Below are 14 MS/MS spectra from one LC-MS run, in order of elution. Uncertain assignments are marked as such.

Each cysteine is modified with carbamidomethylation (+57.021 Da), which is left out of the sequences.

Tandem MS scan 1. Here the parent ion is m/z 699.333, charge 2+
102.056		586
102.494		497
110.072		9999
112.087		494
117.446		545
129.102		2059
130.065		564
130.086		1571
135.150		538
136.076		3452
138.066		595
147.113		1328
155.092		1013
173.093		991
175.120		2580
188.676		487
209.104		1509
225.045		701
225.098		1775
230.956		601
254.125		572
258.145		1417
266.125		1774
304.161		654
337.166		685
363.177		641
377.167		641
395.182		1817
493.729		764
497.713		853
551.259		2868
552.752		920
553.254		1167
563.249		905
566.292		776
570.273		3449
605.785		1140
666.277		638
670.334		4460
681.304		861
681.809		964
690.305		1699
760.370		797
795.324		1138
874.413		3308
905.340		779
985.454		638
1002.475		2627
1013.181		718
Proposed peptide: WAHQNGHYVER picked at isotope +1, 0.99
Assigned peaks:
mz,ion
110.07,immonium H
136.08,immonium Y
570.27,y9^2
874.41,y7
1002.48,y8
175.12,y1
395.18,b3
266.13,int(HQ)
690.31,prec-NH3^2
209.10,int(AH)
605.79,y10^2
497.71,b8^2
760.37,y6
566.29,y4
304.16,y2
377.17,b3-H2O
985.45,y8-NH3
102.06,immonium E
112.09,immonium R-NH3

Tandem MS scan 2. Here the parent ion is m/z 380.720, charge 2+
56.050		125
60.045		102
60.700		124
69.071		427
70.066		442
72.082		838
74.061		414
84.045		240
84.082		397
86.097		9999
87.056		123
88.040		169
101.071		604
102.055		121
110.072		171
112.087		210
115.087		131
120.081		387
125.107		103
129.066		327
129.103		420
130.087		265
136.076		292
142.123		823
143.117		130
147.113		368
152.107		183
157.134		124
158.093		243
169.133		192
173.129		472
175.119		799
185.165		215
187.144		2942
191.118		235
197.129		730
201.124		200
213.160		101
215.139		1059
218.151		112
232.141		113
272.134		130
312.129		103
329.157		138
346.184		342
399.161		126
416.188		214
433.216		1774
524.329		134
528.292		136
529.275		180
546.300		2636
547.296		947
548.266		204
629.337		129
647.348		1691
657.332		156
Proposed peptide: ITLSGNR, 0.98
Assigned peaks:
mz,ion
86.10,immonium L/I
187.14,a2
546.30,y5
433.22,y4
647.35,y6
215.14,b2
175.12,y1
197.13,b2-H2O
173.13,int(LS-CO)
74.06,immonium T
346.18,y3
158.09,y1-NH3
416.19,y4-NH3
112.09,immonium R-NH3
201.12,int(LS)
529.28,y5-NH3
329.16,y3-NH3
528.29,y5-H2O
272.13,y2-NH3
629.34,y6-H2O
87.06,immonium N
60.05,immonium S

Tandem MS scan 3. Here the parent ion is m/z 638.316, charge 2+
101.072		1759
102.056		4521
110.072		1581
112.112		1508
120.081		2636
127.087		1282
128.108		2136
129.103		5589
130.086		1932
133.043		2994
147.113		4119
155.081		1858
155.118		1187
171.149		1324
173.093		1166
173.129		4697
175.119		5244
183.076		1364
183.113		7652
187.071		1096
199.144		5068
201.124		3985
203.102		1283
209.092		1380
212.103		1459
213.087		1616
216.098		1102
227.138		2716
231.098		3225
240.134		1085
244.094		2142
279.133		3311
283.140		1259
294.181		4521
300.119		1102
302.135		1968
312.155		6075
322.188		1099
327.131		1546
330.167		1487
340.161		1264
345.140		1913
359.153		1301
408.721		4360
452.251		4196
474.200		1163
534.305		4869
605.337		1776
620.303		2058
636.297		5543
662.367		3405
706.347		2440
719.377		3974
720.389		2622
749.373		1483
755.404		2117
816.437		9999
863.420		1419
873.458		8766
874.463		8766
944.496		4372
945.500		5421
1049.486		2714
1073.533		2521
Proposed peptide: [+26.0157]-LSGENISTSGER, 0.35
Assigned peaks:
mz,ion
636.30,y6
175.12,y1
199.14,a2
102.06,immonium E
227.14,b2
1049.49,y10
112.11,a1
749.37,y7
863.42,y8

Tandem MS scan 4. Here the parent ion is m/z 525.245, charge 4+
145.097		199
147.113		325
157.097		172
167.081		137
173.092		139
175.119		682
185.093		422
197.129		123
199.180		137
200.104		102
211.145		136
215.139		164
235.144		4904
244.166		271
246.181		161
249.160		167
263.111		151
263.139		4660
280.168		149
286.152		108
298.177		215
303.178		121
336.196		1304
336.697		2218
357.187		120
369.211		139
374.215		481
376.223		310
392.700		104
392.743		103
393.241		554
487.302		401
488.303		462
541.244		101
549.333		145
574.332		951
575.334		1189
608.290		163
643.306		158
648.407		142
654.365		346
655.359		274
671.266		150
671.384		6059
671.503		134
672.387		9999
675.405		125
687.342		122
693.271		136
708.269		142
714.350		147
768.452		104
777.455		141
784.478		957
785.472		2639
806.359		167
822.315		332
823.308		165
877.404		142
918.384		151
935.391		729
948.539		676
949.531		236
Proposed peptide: no confident match

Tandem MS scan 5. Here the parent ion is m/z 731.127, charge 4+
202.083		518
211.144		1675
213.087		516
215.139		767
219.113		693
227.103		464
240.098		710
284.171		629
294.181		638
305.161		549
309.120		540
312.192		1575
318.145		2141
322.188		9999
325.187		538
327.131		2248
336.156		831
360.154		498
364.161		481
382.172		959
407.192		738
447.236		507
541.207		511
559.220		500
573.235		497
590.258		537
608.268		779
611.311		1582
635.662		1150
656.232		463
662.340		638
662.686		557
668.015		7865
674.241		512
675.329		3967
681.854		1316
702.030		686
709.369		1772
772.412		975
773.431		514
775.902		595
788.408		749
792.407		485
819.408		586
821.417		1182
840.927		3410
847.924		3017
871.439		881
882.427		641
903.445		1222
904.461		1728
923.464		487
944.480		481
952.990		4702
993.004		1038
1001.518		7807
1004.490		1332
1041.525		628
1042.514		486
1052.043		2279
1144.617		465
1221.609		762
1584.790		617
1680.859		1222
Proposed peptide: STFASNPLTPPLGSSTPTHRPHVTDFR picked at isotope +1, 0.98
Assigned peaks:
mz,ion
322.19,y2
668.02,y18^3
1001.52,y18^2
952.99,y17^2
847.92,y15^2
1052.04,y19^2
318.15,b3-H2O
904.46,y16^2
211.14,int(PL)
312.19,int(PLT)
681.85,y11^2
635.66,y17^3
993.00,y18-NH3^2
871.44,y7
336.16,b3
608.27,b6
215.14,int(LT)
407.19,b4
219.11,y3^2
294.18,int(PLT-H2O)
775.90,y13^2
819.41,y14^2
305.16,y2-NH3
325.19,int(NPL)
590.26,b6-H2O
202.08,int(SN)
944.48,y17-NH3^2

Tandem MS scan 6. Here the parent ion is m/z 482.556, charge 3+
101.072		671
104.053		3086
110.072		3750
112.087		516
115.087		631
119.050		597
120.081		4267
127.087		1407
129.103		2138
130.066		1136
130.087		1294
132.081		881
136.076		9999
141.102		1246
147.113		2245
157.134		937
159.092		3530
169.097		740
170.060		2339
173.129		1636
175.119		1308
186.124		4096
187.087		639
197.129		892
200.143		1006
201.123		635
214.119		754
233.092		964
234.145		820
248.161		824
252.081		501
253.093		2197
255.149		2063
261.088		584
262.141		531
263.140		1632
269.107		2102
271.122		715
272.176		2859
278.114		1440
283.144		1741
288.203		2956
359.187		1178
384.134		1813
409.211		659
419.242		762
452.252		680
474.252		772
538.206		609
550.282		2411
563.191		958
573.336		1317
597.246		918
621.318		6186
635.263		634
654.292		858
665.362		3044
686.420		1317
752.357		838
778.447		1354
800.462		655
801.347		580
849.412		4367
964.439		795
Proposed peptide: NVMHDPMAMRPF, 0.99
Assigned peaks:
mz,ion
621.32,y5
849.41,y7
120.08,immonium F
186.12,a2
110.07,immonium H
104.05,immonium M
550.28,y4
384.13,int(MHD)
263.14,y2
359.19,int(AMR)
597.25,b5
752.36,y6
964.44,y8
419.24,y3
214.12,b2
112.09,immonium R-NH3

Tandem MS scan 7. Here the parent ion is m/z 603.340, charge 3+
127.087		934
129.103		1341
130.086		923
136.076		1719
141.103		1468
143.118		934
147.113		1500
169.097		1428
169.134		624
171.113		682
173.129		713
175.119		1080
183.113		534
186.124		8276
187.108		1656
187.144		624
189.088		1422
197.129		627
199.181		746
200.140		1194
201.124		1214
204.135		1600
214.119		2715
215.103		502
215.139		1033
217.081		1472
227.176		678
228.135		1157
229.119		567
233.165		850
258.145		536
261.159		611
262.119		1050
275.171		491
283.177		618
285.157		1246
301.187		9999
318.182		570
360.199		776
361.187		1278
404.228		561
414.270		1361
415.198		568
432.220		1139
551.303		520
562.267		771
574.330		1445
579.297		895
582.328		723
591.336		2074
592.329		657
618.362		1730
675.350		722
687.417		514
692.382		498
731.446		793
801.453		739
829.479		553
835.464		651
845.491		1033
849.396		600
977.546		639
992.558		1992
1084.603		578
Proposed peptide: GLNIEVPPSVNLTIGQR picked at isotope +1, 0.85
Assigned peaks:
mz,ion
591.34,y11^2
574.33,y5
285.16,b3
175.12,y1
143.12,a2
360.20,y3
801.45,y7
582.33,y11-H2O^2
171.11,b2
1084.60,y10
687.42,y6

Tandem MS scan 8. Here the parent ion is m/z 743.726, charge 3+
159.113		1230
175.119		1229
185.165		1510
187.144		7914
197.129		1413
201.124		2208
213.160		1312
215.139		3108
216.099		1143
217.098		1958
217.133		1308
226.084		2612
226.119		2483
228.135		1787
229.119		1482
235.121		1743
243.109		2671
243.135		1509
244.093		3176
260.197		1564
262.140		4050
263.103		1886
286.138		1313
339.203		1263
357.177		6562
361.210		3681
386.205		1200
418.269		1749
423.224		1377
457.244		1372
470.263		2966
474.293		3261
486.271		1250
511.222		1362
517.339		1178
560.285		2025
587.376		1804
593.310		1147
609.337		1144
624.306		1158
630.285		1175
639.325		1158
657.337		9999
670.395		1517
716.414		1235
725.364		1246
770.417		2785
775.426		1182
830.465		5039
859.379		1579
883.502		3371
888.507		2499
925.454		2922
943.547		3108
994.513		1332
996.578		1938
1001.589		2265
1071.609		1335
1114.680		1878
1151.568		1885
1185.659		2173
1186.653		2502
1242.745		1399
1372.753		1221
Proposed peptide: FDGTNLEVLDQLLLPHEFK picked at isotope +1, 0.85
Assigned peaks:
mz,ion
657.34,y5
883.50,y7
770.42,y6
560.29,y4
996.58,y8
263.10,b2
859.38,b8-NH3
423.22,y3
630.29,b6-H2O
639.33,y5-H2O

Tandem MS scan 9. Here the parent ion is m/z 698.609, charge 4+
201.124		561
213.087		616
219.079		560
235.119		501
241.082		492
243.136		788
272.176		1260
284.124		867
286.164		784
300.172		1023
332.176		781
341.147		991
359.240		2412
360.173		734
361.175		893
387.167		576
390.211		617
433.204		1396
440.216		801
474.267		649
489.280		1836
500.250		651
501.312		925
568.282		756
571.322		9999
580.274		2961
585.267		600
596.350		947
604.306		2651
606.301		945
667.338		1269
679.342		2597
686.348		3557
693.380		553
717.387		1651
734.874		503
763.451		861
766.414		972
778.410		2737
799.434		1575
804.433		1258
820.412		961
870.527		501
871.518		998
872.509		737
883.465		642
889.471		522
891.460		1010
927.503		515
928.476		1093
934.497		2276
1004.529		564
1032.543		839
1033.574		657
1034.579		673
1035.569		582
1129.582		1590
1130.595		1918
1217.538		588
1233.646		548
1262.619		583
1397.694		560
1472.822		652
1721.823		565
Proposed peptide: IWEAVLPHLETLEAMEELDPDALR picked at isotope +1, 0.90
Assigned peaks:
mz,ion
571.32,y5
686.35,y6
359.24,y3
799.43,y7
272.18,a2
928.48,y8
300.17,b2
766.41,b13^2
284.12,int(PDA)
286.16,y5^2
500.25,b4
474.27,y4
387.17,int(WEA)

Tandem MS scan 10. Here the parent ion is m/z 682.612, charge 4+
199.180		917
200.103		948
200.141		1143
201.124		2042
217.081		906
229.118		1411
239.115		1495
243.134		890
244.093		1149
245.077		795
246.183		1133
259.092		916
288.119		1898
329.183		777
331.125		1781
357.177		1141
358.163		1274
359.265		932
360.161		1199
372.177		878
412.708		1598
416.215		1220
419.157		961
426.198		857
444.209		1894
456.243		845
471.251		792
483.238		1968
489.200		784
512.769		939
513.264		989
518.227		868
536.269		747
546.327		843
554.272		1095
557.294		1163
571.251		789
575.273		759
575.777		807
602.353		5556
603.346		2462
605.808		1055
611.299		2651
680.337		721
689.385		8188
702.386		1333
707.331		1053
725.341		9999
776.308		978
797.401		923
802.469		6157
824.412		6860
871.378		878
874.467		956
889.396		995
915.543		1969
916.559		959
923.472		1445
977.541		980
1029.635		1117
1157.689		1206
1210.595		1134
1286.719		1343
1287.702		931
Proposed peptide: HTIMAGNVVTGEMVEELILSGADIVK picked at isotope +1, 0.99
Assigned peaks:
mz,ion
725.34,b7
689.39,y7
824.41,b8
802.47,y8
602.35,y6
611.30,b6
201.12,int(VT)
915.54,y9
483.24,b4
288.12,int(TGE)
331.13,int(SGAD)
412.71,b8^2
239.12,b2
923.47,b9
229.12,int(VE)
1286.72,y12
358.16,int(VEE)
1157.69,y11
360.16,int(EMV)
244.09,int(GAD)
357.18,int(GADI)
1210.60,b12
246.18,y2
554.27,b5
605.81,b12^2
707.33,b7-H2O
512.77,b10^2
359.27,y3
259.09,int(EE)
243.13,int(EL)
372.18,int(EEL)
489.20,int(EMVE)
329.18,int(LSGA)
536.27,b5-H2O

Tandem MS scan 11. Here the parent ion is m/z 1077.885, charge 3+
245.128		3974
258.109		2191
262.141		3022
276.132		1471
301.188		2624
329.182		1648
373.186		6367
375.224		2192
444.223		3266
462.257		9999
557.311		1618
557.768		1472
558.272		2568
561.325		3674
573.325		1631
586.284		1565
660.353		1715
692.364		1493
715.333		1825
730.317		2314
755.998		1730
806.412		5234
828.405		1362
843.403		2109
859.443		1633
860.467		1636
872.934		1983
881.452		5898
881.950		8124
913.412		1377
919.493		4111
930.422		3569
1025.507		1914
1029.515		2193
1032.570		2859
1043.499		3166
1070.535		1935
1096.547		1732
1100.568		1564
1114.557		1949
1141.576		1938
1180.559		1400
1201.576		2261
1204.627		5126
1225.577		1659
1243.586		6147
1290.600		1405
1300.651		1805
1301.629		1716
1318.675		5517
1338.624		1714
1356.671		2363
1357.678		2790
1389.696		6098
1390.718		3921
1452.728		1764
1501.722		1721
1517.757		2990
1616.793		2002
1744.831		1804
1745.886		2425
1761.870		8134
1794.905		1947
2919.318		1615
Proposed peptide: SAGIAEGSQELAELLPFQANGDLLNMVSLDK picked at isotope +1, 0.99
Assigned peaks:
mz,ion
462.26,y4
1761.87,y16
881.95,y16^2+i
373.19,int(PFQ)
1243.59,b13
1389.70,y13
881.45,y16^2
1318.68,y12
806.41,y7
1204.63,y11
919.49,y8
245.13,int(PF)
561.33,y5
930.42,b10
444.22,int(PFQA)
1043.50,b11
262.14,y2
1517.76,y14
1032.57,y9
1357.68,b14+i
301.19,a4
558.27,int(PFQAN)
1356.67,b14
375.22,y3
258.11,int(QE)
872.93,y16-NH3^2
1114.56,b12
1025.51,b11-H2O
1300.65,y12-H2O
1744.83,y16-NH3
1452.73,b15-NH3
1096.55,b12-H2O
1301.63,y12-NH3
1225.58,b13-H2O
329.18,b4
586.28,b7
692.36,y6
276.13,int(FQ)

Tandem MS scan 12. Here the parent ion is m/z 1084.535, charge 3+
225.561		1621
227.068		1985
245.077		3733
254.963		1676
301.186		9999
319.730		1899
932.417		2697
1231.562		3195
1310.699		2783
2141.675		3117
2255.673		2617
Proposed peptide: EDLPVLAIDSFQHMYLFPDMTQMNIPGK picked at isotope +1, 0.60
Assigned peaks:
mz,ion
301.19,y3
245.08,b2
1231.56,y11
227.07,b2-H2O

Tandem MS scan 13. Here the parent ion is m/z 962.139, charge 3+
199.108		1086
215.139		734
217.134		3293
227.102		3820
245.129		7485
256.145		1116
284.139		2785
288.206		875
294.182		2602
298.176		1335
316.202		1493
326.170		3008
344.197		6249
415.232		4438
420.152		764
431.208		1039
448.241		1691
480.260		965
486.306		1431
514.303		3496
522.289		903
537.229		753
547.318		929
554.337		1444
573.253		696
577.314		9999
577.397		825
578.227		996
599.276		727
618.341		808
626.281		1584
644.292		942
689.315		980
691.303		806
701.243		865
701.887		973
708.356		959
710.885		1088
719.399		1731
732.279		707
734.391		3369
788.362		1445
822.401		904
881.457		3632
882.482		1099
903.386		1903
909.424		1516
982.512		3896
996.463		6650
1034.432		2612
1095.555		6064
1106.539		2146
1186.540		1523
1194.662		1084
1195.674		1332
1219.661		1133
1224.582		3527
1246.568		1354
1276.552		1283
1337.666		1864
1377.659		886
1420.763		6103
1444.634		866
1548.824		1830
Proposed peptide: ETLDNAPMSMMLGAPEVLTFGQNFIR picked at isotope +2, 0.90
Assigned peaks:
mz,ion
1420.76,y12
982.51,y8
881.46,y7
734.39,y6
326.17,b3-H2O
1548.82,y14
626.28,b6-H2O
1195.67,y10+i
710.89,y12^2
1194.66,y10
701.89,y12-H2O^2
644.29,b6
288.21,y2
1444.63,b14-H2O
691.30,int(PMSMML)
573.25,b5
Probably mixed in: AVPFVPISGFNGDNMLEVSSNMPWFK [z=3] - y2 294.18, b4 415.23, y3 480.26, b5 514.30, y4 577.31, y5 708.36, y6 822.40, y8 996.46, y10 1224.58, y11 1337.67

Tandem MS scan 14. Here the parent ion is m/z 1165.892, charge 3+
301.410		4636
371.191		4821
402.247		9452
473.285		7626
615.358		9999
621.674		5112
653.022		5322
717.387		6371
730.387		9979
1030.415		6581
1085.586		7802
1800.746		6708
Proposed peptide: DSPEPEENNKDDVDILLDELEQNLDAAALNR picked at isotope +1, 0.55
Assigned peaks:
mz,ion
615.36,y6
730.39,y7
402.25,y3
473.29,y4
371.19,int(LEQ)

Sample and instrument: The proteins had been digested by trypsin. Method used for fragmentation: HCD.